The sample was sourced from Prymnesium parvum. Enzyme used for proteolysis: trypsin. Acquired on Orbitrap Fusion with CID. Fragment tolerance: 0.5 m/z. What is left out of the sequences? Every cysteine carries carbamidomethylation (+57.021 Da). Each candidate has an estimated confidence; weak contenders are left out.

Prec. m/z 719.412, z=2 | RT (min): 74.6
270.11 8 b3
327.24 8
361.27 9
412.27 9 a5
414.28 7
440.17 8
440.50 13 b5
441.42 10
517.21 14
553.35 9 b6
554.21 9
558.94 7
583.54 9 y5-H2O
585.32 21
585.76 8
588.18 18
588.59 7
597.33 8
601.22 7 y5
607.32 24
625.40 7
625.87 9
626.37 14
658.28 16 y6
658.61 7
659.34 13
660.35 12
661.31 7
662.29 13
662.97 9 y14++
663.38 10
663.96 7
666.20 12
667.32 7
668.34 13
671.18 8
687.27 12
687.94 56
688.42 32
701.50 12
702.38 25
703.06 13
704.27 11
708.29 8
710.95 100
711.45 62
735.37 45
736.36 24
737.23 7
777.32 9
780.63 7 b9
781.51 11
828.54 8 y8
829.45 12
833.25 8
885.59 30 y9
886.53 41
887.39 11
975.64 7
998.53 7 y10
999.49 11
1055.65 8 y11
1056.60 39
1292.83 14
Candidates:
  IGVIGLGGLGHM[Oxidation]AVK 0.99
Mods: oxidation on M12
Calculated monoisotopic mass: 1436.8174 Da
Explained intensity: 14%
Bond coverage: 8 of 14
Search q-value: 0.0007
Protein match: Enoyl reductase (ER) domain-containing protein (AB1Y20_020016, A0AB34JWU6)
Protein positions: 184-198
Measured neutral mass: 1436.809 Da
Order not fixed by the main ion series: G2-V3, G8-L9, H11-K15